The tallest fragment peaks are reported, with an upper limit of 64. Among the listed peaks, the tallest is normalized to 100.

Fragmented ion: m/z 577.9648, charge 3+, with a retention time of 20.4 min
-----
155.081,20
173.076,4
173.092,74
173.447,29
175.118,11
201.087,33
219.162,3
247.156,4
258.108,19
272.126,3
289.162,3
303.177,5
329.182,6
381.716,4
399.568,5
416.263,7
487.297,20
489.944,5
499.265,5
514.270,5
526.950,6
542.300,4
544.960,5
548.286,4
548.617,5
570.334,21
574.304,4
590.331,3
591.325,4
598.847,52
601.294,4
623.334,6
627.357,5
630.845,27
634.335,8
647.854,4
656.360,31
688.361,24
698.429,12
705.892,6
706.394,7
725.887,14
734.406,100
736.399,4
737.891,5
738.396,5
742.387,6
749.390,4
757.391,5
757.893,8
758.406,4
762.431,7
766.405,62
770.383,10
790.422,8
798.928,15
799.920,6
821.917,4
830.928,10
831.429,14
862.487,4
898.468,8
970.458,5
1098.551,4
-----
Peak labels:
* 175.118 = y1
* 303.177 = y2
* 416.263 = y3
* 487.297 = y4
* 634.335 = y5
* 762.431 = y6
* 381.716 = y6++
* 574.304 = y9++
* 630.845 = y10++
* 688.361 = y11++
* 737.891 = y12++
* 766.405 = y13++
* 830.928 = y14++
* 201.087 = b2
* 258.108 = b3
* 970.458 = b9
* 1098.551 = b10
* 570.334 = y5-CH4SO
* 698.429 = y6-CH4SO
* 542.300 = y9-CH4SO++
* 598.847 = y10-CH4SO++
* 656.360 = y11-CH4SO++
* 705.892 = y12-CH4SO++
* 734.406 = y13-CH4SO++
* 757.391 = y13-H2O++
* 757.893 = y13-NH3++
* 798.928 = y14-CH4SO++
* 821.917 = y14-H2O++
* 770.383 = b14-H2O++
* 173.092 = a2
* 272.126 = int. GVD
* 499.265 = int. DLRN
* 514.270 = int. RNDK
* 706.394 = y12-CH4SO++ iso1
* 738.396 = y12++ iso1
* 831.429 = y14++ iso1
Interpretation: AEGVDLRNDKM[Oxidation]ALQR, very high, 99%
Monoisotopic mass: 1730.8734 Da
Bonds covered: 12 of 14
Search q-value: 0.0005
Protein's organism: Clostridioides difficile
Precursor neutral mass: 1730.873 Da

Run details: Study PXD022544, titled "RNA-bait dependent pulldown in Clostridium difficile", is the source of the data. The biological material was derived from Clostridioides difficile 630. Bait RNAs coupled to adaptor-biotin streptavidin Dynabeads M-270; lysate applied, washed, eluted with LDS sample buffer; LC-MS/MS on Orbitrap Fusion. The sample: strain: 630; material: cell lysate; extract: RNA-bait pull-down eluate (streptavidin beads). Digested with trypsin. Instrument and fragmentation method: Orbitrap Fusion, HCD.